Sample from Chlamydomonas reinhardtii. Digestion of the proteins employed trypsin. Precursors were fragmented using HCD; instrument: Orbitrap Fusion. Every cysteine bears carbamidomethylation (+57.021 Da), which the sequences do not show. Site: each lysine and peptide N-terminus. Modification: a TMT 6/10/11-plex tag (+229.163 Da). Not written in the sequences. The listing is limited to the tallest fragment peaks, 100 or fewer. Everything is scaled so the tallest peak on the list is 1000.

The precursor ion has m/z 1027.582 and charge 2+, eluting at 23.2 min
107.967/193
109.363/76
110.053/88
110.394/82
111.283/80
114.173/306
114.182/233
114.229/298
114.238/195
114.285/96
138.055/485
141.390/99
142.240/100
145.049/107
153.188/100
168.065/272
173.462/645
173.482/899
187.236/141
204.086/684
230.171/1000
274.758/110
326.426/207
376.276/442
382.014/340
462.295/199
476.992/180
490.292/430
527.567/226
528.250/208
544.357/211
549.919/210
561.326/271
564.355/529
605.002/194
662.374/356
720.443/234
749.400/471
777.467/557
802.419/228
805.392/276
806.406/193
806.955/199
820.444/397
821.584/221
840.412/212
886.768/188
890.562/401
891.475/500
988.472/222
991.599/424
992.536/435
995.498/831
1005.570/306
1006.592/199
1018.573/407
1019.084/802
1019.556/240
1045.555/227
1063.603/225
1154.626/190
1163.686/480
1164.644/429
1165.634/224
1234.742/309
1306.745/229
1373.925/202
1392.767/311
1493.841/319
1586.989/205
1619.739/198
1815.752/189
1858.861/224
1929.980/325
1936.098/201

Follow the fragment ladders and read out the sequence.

The 2+ precursor at m/z 1027.582 corresponds to a neutral mass of 2053.149 Da.

Starting from water plus a proton (19.018), the y series reads from the C-terminus:
y1 376.276: +357.258 = K(+229.16)
y3 564.355: +188.079 = tentatively G + M, or S + T, order unknown
y? 720.443: +156.088 = tentatively R, or G + V, order unknown
y? 777.467: +57.024 = G
y? 890.562: +113.095 = L/I
y? 991.599: +101.037 = T
y? 1163.686: +172.087 = tentatively A + T, order unknown
y? 1234.742: +71.056 = A
y? 1493.841: +259.099 = tentatively C(+57.02) + V, or M + Q, order unknown
Whole peptide (MH+) minus the last y ion: 560.32 = an unresolved gap

Take a proton (1.007) as the start and read the b series from the N-terminus:
b2 490.292: +489.285 = tentatively L/I + M(+15.99), or P + Y, after taking off the terminal +229.16, order unknown
b3 561.326: +71.034 = A
b4 662.374: +101.048 = T
b5 749.400: +87.026 = S
b6 820.444: +71.044 = A
b7 891.475: +71.031 = A
b8 992.536: +101.061 = T

Joining the ladders at b 992.536 and y 991.599: 71.03 = A

That gives [489.285 Da]ATSAATATLG[156.088 Da][188.079 Da]K; these steps do not settle the rest. I and L are not distinguished.

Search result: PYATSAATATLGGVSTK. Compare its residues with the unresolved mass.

- [TMT6plex]-PY: calculated 489.279, observed 489.285
- GV: calculated 156.090, observed 156.088
- ST: calculated 188.080, observed 188.079
Calculated mass 2053.146 Da; observed 2053.149 Da.

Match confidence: secure
Peak assignments:
230.171 → whole tag
376.276 → y1
462.295 → a2
490.292 → b2
561.326 → b3
564.355 → y3
662.374 → b4
720.443 → y5
749.400 → b5
777.467 → y6
802.419 → b6-H2O
820.444 → b6
890.562 → y7
891.475 → b7
991.599 → y8
992.536 → b8
1018.573 → prec-H2O(2+)
1019.084 → prec-NH3(2+)
1045.555 → b9-H2O
1163.686 → y10
1234.742 → y11
1392.767 → y13
1493.841 → y14